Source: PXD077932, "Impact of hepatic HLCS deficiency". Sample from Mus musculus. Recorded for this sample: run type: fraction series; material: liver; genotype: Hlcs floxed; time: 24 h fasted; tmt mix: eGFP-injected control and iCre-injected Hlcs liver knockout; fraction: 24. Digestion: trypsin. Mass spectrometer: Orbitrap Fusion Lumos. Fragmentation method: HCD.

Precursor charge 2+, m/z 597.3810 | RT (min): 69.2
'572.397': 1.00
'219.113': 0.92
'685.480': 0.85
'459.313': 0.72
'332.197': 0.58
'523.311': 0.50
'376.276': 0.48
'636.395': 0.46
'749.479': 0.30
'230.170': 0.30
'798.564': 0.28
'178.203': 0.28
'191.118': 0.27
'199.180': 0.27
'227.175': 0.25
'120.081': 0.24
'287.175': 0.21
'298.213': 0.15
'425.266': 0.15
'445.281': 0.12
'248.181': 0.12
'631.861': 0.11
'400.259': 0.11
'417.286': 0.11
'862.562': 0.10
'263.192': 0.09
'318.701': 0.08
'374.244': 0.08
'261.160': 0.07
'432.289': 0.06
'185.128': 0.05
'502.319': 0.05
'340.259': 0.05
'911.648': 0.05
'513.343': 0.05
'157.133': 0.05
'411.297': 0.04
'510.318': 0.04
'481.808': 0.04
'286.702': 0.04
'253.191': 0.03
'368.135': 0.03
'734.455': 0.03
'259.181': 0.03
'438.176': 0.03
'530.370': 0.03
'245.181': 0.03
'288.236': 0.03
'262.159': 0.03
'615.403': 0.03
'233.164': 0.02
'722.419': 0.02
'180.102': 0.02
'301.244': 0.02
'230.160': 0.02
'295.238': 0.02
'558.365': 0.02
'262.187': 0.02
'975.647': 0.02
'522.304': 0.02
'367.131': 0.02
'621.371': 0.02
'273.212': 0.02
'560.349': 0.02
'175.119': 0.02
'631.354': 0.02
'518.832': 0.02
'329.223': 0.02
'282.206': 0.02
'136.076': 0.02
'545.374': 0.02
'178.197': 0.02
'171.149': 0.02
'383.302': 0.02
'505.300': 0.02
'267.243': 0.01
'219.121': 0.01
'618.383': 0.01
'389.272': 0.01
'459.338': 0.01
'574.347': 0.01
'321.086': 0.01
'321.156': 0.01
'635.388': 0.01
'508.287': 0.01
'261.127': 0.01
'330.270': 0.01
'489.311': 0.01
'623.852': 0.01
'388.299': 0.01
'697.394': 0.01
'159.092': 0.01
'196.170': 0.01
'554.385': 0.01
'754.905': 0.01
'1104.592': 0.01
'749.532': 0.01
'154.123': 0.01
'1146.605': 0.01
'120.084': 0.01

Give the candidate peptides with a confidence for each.
FALLLLM[Oxidation]K[TMT6plex] (prob. 0.99)

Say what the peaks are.
y1	376.276
y2	523.311
y3	636.395
y4	749.479
y5	862.562
y6	975.647
b2	219.113
b3	332.197
b4	445.281
b5	558.365
y2-CH4SO	459.313
y2-H2O	505.300
y3-CH4SO	572.397
y3-H2O	618.383
y4-CH4SO	685.480
y5-CH4SO	798.564
y6-CH4SO	911.648
a2	191.118
a4	417.286
a5	530.370
int. ALL	298.213
int. LLL	340.259
int. ALLL	411.297
Imm-F	120.081
whole tag	230.170

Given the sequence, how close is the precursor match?
Taking 597.3801 as the calculated m/z, the error equals +1.5 ppm.